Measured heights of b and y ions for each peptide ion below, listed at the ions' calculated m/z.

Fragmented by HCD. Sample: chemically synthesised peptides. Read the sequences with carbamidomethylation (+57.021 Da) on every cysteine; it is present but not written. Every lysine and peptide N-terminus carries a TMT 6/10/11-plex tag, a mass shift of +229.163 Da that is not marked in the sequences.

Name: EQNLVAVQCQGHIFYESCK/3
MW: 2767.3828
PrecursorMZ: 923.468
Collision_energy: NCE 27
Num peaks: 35
359.213 60 b1
376.276 80 y1
487.271 30 b2
536.306 80 y2
601.314 60 b3
623.338 250 y3
656.831 200 y8(2+)
685.342 110 y9(2+)
714.398 110 b4
749.372 50 y10(2+)
752.381 230 y4
797.404 999 b12(2+)
813.467 260 b5
829.387 90 y11(2+)
853.946 699 b13(2+)
884.504 220 b6
915.444 390 y5
927.480 390 b14(2+)
942.950 60 y13(2+)
978.469 100 y14(2+)
983.572 210 b7
1009.012 110 b15(2+)
1028.003 30 y15(2+)
1062.513 669 y6
1073.533 100 b16(2+)
1111.631 100 b8
1117.049 20 b17(2+)
1175.597 220 y7
1197.064 30 b18(2+)
1205.596 20 y18(2+)
1271.661 30 b9
1312.656 30 y8
1369.677 50 y9
1399.720 40 b10
1456.742 70 b11

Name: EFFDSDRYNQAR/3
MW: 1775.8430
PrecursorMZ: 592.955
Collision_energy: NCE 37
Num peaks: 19
175.119 562 y1
246.156 62 y2
359.213 146 b1
374.215 62 y3
404.215 458 y6(2+)
461.728 21 y7(2+)
488.258 146 y4
505.244 999 y8(2+)
506.281 312 b2
563.772 62 b7(2+)
651.321 229 y5
653.350 125 b3
702.325 125 b9(2+)
709.826 104 y11(2+)
766.354 146 b10(2+)
768.377 500 b4
801.873 83 b11(2+)
855.409 42 b5
970.436 83 b6

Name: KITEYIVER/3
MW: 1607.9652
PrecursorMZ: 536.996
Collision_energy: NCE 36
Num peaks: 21
175.119 519 y1
294.218 190 b1(2+)
304.162 30 y2
350.760 90 b2(2+)
401.284 100 b3(2+)
403.230 60 y3
465.805 569 b4(2+)
516.314 80 y4
547.337 999 b5(2+)
587.428 30 b1
603.879 549 b6(2+)
653.413 160 b7(2+)
679.377 170 y5
700.512 10 b2
717.934 140 b8(2+)
808.420 80 y6
909.468 130 y7
930.602 40 b4
1022.552 110 y8
1093.666 60 b5
1206.750 20 b6

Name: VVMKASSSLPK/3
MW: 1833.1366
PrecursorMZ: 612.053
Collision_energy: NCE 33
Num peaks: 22
237.168 50 y2(2+)
329.239 370 b1
376.276 130 y1
428.307 170 b2
458.806 240 b4(2+)
473.328 999 y2
494.325 210 b5(2+)
537.841 210 b6(2+)
559.348 90 b3
581.357 220 b7(2+)
586.413 120 y3
624.873 629 b8(2+)
638.405 120 y8(2+)
673.445 150 y4
681.415 739 b9(2+)
703.926 260 y9(2+)
753.460 579 y10(2+)
760.477 140 y5
847.509 130 y6
918.546 80 y7
1248.739 30 b8
1361.823 50 b9